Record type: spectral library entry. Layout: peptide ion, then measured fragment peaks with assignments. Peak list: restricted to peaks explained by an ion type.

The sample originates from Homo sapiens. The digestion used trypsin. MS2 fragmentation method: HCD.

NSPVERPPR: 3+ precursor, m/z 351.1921
425.7476 | 100 y7++
377.2209 | 81 y6++
327.6859 | 30 y5++
263.1657 | 27 y4++
284.1674 | 21 y7+++
369.2239 | 18 y3
174.0870 | 16 a2
169.1335 | 15 internal PV-CO
417.2350 | 12 y7-NH3++
175.1192 | 11 y1
637.3389 | 11 y5-NH3
469.2660 | 10 y8++
318.6827 | 9 y5-H2O++
202.0815 | 5 b2
736.4073 | 4 y6-NH3
272.1712 | 4 y2
112.0876 | 2 imm(R-NH3)
286.1497 | 2 internal ER
185.1164 | 2 y3++
197.1282 | 2 internal PV
Match probability: 99%

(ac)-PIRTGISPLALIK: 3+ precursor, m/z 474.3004
147.1131 | 100 y1
654.4556 | 83 y6
112.0755 | 81 a1
767.4429 | 74 b7
680.4054 | 70 b6
567.3253 | 68 b5
327.7314 | 68 y6++
384.2252 | 52 b7++
641.4153 | 51 y12++
129.1022 | 51 y1-H2O
260.1969 | 49 y2
130.0865 | 40 y1-NH3
741.4855 | 38 y7
489.2925 | 38 b9++
432.7504 | 36 b8++
524.8154 | 35 b10++
444.3239 | 34 y4
282.1837 | 30 internal PLA
284.1682 | 27 b5++
371.2501 | 25 y7++
375.2212 | 23 b7-H2O++
Match probability: 99%

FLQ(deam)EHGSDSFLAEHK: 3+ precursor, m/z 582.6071
120.0806 | 100 imm(F)
233.1639 | 55 a2
484.2495 | 28 y4
110.0712 | 26 imm(H)
284.1705 | 24 y2
597.3334 | 23 y5
266.1601 | 22 y2-H2O
614.2903 | 15 y11++
249.0972 | 13 internal EH-H2O
734.3290 | 12 y13-H2O++
267.1078 | 12 internal EH
1090.5133 | 11 y10
261.1584 | 9 b2
984.4052 | 9 b9-H2O
378.1384 | 9 internal Q(deam)EH-H2O
395.2034 | 9 y3-H2O
338.1449 | 7 internal AEH
129.1019 | 7 y1-H2O
1002.4120 | 7 b9
605.2865 | 6 y11-H2O++
669.8030 | 5 y12-H2O++
451.2300 | 5 internal LAEH
466.2399 | 5 y4-H2O
397.1461 | 5 internal HGSD
831.4252 | 5 y7
413.2121 | 4 y3
147.1120 | 4 y1
320.1344 | 4 internal AEH-H2O
207.1117 | 4 y3++
396.1494 | 4 internal Q(deam)EH
195.0870 | 4 internal HG
579.3262 | 3 y5-H2O
915.3847 | 3 b8
744.4001 | 3 y6
1033.4843 | 3 y9
299.1708 | 3 y5++
1072.4995 | 3 y10-H2O
130.0858 | 3 y1-NH3
Match probability: 99%

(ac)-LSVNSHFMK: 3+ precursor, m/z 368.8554
128.1070 | 100 a1
159.1127 | 55 internal SV-CO
763.3551 | 34 y6
147.1126 | 13 y1
129.1025 | 11 y1-H2O
110.0713 | 10 imm(H)
382.1831 | 10 y6++
486.2073 | 10 internal NSHF
130.0862 | 9 y1-NH3
475.2306 | 8 y8++
649.3126 | 8 y5
187.1085 | 8 internal SV
425.2242 | 7 y3
339.1403 | 7 internal NSH
746.3325 | 6 y6-NH3
215.1383 | 6 a2
225.1237 | 6 b2-H2O
431.7181 | 6 y7++
562.2758 | 5 y4
278.1534 | 4 y2
372.1671 | 4 internal SHF
243.1326 | 4 b2
120.0812 | 4 imm(F)
321.1301 | 3 internal NSH-H2O
285.1359 | 2 internal HF
340.6709 | 2 b6++
281.6420 | 2 y4++
745.3329 | 2 y6-H2O
Match probability: 99%

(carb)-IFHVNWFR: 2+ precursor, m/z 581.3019
721.3798 | 100 y5
129.1028 | 89 a1
429.7233 | 86 y6++
622.3109 | 78 y4
110.0720 | 73 imm(H)
858.4387 | 57 y6
120.0814 | 42 imm(F)
285.1355 | 29 internal FH
503.2572 | 28 y7++
175.1195 | 24 y1
157.0976 | 22 b1
1005.5076 | 21 y7
441.2260 | 17 b3
209.1403 | 13 internal HV-CO
237.1354 | 11 internal HV
257.1403 | 10 internal FH-CO
384.2045 | 9 internal FHV
508.2700 | 8 y3
572.7926 | 6 precursor-NH3++
159.0922 | 6 imm(W)
322.1888 | 6 y2
605.2839 | 5 y4-NH3
305.1619 | 4 y2-NH3
Match probability: 99%